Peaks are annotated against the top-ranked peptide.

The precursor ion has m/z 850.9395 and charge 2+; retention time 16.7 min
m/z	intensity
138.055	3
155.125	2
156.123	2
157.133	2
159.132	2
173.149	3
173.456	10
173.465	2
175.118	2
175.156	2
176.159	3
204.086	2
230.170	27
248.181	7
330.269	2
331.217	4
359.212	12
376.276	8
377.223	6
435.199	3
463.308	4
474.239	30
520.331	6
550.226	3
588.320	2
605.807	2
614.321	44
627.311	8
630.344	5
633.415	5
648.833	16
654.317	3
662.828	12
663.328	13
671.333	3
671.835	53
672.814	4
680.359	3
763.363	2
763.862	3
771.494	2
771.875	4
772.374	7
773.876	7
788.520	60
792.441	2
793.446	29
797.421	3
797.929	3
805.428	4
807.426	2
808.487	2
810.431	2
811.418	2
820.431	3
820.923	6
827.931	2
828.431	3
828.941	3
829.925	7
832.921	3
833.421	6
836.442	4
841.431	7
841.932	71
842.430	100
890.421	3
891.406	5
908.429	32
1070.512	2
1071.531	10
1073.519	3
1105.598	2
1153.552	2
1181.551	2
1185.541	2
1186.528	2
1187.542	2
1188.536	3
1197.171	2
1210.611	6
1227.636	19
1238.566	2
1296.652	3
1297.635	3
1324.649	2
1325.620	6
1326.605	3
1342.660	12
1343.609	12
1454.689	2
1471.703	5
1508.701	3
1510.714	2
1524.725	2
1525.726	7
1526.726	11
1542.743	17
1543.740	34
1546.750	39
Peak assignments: y1+ 376.28; y2+ 463.31; y3+ 520.33; y4+ 633.42; y5+ 793.45; y7+ 1071.53; y8+ 1227.64; y8++ 614.32; y9+ 1342.66; y9++ 671.84; b1+ 359.21; b2+ 474.24; b3+ 630.34; b5+ 908.43; b7+ 1181.55; b8+ 1238.57; y8-NH3+ 1210.61; y8-NH3++ 605.81; y9-H2O+ 1324.65; y9-H2O++ 662.83; y9-NH3++ 663.33; b5-H2O+ 890.42; b5-NH3+ 891.41; a1+ 331.22; a7+ 1153.55; precursor-H2O++ 841.93; precursor-NH3++ 842.43; internal N[Deamidated]RY 435.20; internal N[Deamidated]RYD 550.23; tag ion 230.17
Top candidate: [TMT6plex]-EN[Deamidated]RYDC[Carbamidomethyl]LGSK[TMT6plex] [secure, 99%]
Modified residues: a TMT 6/10/11-plex tag on the N-terminus, deamidation on N2, carbamidomethylation on C6 and a TMT 6/10/11-plex tag on K10
Formula: C66[13C]8H119N17[15N]2O24S
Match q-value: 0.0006
Protein match: Outer dense fiber protein 1 (ODF1, Q14990)
Residues: 155-164
Residues the ladder does not order: Y4-D5

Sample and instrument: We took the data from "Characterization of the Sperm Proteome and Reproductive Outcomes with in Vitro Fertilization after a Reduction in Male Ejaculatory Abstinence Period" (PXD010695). Taxonomy: Homo sapiens. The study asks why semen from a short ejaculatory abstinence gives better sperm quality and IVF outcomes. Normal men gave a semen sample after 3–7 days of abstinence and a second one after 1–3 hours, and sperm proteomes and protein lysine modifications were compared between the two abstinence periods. Sample conditions: material: sperm from semen; clinical group: normal. Proteins were proteolysed with trypsin. These are HCD spectra acquired on Orbitrap Fusion.